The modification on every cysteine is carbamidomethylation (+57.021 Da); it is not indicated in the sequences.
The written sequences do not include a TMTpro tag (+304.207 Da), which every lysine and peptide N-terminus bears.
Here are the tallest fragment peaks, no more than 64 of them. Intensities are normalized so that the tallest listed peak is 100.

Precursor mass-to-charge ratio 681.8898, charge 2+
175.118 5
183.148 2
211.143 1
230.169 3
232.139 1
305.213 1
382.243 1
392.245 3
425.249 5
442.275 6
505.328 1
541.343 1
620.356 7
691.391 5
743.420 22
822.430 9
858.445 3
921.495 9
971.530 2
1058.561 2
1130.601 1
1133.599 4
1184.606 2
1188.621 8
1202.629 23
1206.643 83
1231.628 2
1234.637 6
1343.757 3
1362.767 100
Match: SIDAMVPIGR
ID confidence: confident, 99%
Could also be: none
PTMs: only the fixed ones; Precursor error: -0.8 ppm; Intensity explained: 56%; Bond coverage: 8 of 9; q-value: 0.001; Measured neutral mass: 1361.765 Da
Peak identities:
  175.118 y1
  232.139 y2
  305.213 tag ion
  392.245 b1
  425.249 y4-NH3
  442.275 y4
  505.328 b2
  541.343 y5
  620.356 b3
  691.391 b4
  743.420 y7
  822.430 b5
  858.445 y8
  921.495 b6
  971.530 y9
  1362.767 parent

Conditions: Proteolysis: trypsin. MS/MS acquired on Orbitrap Exploris 480. The software merged each recognised isotope cluster into one peak at charge 1.